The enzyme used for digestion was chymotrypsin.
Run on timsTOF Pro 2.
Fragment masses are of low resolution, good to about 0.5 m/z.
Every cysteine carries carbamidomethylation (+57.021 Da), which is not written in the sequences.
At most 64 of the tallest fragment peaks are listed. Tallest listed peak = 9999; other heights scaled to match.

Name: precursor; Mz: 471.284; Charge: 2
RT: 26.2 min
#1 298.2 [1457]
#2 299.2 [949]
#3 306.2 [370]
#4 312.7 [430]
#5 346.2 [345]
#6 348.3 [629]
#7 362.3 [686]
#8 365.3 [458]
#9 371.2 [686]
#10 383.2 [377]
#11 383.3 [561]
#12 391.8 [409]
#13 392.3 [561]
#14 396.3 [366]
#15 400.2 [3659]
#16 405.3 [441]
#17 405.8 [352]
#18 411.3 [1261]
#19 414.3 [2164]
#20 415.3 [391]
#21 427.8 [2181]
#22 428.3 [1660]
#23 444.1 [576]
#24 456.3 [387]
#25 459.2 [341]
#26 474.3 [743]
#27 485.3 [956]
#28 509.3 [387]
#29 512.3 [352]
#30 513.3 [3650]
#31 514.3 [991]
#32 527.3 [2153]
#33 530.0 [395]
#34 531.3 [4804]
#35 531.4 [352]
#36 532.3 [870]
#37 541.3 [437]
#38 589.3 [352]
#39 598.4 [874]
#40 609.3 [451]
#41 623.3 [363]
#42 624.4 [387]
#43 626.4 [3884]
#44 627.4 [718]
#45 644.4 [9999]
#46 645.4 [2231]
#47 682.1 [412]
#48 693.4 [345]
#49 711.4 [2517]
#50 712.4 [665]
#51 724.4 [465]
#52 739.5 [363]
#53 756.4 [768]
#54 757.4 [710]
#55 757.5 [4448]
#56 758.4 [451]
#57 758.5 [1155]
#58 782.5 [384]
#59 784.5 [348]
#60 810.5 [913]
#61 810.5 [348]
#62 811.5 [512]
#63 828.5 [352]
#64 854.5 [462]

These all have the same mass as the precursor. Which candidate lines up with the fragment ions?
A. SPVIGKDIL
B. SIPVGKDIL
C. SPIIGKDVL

SPIIGKDVL, option C.

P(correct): 99%
Identified fragments: 298.2 b3 | 346.2 y3 | 383.3 a4 | 411.3 b4 | 427.8 y8²⁺ | 456.3 y4-H2O | 474.3 y4 | 531.3 y5 | 644.4 y6 | 645.4 y6+i | 693.4 b7-H2O | 711.4 b7 | 712.4 b7+i | 739.5 y7-H2O | 757.5 y7 | 758.4 y7+i | 810.5 b8 | 854.5 y8